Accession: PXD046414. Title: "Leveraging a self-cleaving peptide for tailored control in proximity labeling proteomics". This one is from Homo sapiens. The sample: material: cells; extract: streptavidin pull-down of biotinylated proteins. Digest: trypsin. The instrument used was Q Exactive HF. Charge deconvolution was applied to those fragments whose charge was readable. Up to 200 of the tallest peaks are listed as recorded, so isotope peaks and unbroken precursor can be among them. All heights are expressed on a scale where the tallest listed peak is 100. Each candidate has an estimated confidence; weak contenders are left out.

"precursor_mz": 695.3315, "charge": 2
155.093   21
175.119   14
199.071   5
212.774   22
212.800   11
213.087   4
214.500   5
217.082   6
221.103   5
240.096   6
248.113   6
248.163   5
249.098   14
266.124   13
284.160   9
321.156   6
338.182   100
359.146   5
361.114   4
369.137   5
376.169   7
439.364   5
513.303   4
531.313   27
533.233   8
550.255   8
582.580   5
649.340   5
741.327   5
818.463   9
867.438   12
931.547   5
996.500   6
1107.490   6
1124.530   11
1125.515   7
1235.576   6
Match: HQQEFAVPDYR
Confidence in the match: 99%
Not ruled out: -
Molecular formula: C62H88N18O19; Bond coverage: 6 of 10; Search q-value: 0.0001; Source protein: Nuclear receptor corepressor 1 (NCOR1, O75376); Residues: 34-44; Precursor neutral mass: 1388.648 Da
Peaks accounted for:
  175.119 y1
  213.087 internal-PD
  248.113 b2-18
  249.098 b2-17
  266.124 b2
  321.156 y2-17
  338.182 y2
  376.169 b3-18
  533.233 y4-17
  550.255 y4
  649.340 y5
  741.327 b6
  867.438 y7
  1107.490 y9-17
  1124.530 y9
  1235.576 y10-17